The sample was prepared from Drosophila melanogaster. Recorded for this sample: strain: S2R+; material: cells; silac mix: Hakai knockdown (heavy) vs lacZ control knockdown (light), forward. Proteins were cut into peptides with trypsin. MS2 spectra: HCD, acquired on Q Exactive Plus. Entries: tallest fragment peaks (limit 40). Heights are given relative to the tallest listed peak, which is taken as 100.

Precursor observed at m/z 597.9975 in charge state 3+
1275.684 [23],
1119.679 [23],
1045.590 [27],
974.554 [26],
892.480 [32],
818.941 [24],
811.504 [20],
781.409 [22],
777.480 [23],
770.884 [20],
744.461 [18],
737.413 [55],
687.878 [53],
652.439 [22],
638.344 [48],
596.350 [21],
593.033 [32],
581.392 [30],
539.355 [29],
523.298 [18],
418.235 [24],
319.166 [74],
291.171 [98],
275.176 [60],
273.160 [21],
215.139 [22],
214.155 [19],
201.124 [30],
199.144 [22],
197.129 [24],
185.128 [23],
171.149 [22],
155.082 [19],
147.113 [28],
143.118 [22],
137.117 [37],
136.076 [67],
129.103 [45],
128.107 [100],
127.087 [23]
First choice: [Acetyl]-LYVVTEATEQIDLKK, probability 75%
Neutral mass: 1790.971 Da
Peak identities: 128.107: a1, 291.171: a2, 319.166: b2, 136.076: imm. Y, 737.413: y13++, 687.878: y12++, 638.344: y11++, 129.103: y1-H2O, 201.124: int(VT), 147.113: y1, 1045.590: y9, 974.554: y8, 418.235: b3, 818.941: y14++, 1275.684: y11, 199.144: int(VV), 171.149: int(VV-CO), 744.461: y6, 523.298: y9++